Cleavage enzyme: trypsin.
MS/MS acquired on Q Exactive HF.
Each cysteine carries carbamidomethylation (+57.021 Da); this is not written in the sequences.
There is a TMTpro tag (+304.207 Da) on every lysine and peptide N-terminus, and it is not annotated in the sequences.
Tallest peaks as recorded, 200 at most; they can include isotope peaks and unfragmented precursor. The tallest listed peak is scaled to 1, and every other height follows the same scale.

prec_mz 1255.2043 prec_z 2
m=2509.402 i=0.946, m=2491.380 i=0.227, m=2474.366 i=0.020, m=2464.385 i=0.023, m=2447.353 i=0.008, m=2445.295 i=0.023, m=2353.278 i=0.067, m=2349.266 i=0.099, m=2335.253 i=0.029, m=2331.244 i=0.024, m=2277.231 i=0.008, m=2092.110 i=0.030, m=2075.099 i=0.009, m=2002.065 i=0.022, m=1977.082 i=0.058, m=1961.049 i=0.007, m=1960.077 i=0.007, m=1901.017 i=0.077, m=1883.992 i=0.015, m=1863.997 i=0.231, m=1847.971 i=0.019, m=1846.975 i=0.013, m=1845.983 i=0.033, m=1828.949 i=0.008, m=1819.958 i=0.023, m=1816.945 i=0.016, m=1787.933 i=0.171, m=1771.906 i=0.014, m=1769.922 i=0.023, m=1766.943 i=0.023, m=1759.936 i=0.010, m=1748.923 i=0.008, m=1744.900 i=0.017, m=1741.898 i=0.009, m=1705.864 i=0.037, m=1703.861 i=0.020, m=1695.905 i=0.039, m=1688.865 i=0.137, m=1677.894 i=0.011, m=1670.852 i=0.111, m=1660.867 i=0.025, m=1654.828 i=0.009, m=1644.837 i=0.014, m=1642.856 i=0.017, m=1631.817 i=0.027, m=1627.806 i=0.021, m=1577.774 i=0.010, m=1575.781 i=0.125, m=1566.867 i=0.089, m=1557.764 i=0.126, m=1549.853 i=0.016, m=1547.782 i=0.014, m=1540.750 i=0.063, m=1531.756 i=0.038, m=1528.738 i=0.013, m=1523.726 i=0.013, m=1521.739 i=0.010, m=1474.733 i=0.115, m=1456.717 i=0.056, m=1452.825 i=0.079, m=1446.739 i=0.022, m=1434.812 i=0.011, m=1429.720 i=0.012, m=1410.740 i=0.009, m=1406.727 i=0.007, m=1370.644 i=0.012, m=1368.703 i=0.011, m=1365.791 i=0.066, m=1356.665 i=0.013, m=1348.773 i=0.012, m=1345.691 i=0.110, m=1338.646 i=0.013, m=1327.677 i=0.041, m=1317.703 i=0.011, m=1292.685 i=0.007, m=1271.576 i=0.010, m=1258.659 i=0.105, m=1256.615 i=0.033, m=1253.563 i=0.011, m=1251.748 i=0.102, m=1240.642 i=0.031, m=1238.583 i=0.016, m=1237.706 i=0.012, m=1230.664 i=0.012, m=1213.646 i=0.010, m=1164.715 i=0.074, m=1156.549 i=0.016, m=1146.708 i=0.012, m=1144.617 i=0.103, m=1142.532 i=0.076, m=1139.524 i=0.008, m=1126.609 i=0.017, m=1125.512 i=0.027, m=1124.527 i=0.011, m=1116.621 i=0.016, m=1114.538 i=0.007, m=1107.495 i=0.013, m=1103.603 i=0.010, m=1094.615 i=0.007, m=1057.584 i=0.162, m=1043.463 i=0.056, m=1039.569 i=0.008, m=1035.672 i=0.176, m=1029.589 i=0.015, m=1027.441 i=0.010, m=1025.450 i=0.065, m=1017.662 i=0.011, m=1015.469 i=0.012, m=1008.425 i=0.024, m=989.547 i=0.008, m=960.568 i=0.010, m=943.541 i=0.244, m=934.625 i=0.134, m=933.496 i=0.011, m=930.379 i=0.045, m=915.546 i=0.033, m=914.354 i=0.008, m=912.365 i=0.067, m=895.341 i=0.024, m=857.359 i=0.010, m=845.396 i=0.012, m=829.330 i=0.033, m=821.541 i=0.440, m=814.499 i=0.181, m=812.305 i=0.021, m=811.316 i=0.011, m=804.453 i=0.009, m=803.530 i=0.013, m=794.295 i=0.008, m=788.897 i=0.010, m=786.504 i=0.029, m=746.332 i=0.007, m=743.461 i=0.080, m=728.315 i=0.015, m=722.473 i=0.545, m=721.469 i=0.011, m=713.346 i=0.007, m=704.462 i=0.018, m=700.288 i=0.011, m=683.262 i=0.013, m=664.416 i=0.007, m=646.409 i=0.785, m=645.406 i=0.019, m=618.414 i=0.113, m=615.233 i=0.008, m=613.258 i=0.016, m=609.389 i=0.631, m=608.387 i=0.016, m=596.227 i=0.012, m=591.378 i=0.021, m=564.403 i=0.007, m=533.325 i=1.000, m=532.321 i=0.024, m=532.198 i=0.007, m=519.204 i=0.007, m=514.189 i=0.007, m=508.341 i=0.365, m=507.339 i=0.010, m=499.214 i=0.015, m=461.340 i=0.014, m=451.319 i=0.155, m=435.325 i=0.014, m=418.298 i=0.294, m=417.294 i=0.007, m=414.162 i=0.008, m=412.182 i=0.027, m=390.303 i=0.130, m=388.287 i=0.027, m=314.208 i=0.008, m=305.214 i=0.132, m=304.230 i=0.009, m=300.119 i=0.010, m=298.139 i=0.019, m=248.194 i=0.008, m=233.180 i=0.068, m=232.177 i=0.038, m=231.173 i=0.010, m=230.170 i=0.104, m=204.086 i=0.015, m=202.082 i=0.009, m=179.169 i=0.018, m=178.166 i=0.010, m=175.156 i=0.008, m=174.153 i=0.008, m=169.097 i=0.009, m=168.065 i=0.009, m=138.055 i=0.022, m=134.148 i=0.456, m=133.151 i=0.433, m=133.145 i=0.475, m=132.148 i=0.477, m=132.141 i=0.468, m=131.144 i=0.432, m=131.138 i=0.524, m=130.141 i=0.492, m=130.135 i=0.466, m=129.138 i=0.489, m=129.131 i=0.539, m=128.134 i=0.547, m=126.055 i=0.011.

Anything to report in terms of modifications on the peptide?
Nope.

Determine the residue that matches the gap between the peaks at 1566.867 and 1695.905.
For a gap of 129.038, the match is glutamate (E), with residue mass 129.043.

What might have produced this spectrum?
  IDLPAENSNSETIVITGK: 0.99

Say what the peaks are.
533.325 b2, 2509.402 precursor, 646.409 b3, 609.389 y3, 128.134 reporter, 722.473 y4, 129.131 reporter, 131.138 reporter, 130.141 reporter, 129.138 reporter, 132.148 reporter, 133.145 reporter, 132.141 reporter, 130.135 reporter, 134.148 reporter, 821.541 y5, 133.151 reporter, 131.144 reporter, 508.341 y2, 418.298 b1, 943.541 b6, 1863.997 y15, 814.499 b5, 1035.672 y7, 1787.933 b14, 1057.584 b7, 451.319 y1, 1688.865 b13, 934.625 y6, 305.214 cleaved tag, 390.303 a1, 1557.764 b12-H2O, 1575.781 b12, 1474.733 b11, 618.414 a3, 1670.852 b13-H2O, 1345.691 b10, 1258.659 b9, 1144.617 b8, 1251.748 y9, 1566.867 y12, 743.461 b4, 1452.825 y11, 1901.017 b15, 1164.715 y8, 1365.791 y10, 1977.082 y16, 1456.717 b11-H2O, 1327.677 b10-H2O, 1695.905 y13, 1845.983 y15-H2O, 915.546 a6, 1240.642 b9-H2O, 2092.110 y17, 786.504 a5, 412.182 internal PAEN, 1660.867 a13, 1769.922 b14-H2O, 1766.943 y14, 2002.065 b16, 1446.739 a11, 591.378 y3-H2O, 1847.971 y15-H2O 2nd isotope, 298.139 internal PAE, 704.462 y4-H2O, 1126.609 b8-H2O, 613.258 internal PAENSN, 1116.621 a8, 1883.992 b15-NH3, 499.214 internal PAENS, 1029.589 a7, 1547.782 a12, 1846.975 y15-H2O isotope, 803.530 y5-H2O, 1146.708 y8-H2O, 1230.664 a9, 1348.773 y10-NH3, 1317.703 a10, 1017.662 y7-H2O, 1434.812 y11-H2O, 1677.894 y13-H2O, 1759.936 a14, 2075.099 y17-NH3, 169.097 internal PA, 202.082 internal NS, 1748.923 y14-H2O, 1039.569 b7-H2O, 314.208 internal TIV

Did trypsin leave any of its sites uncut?
None.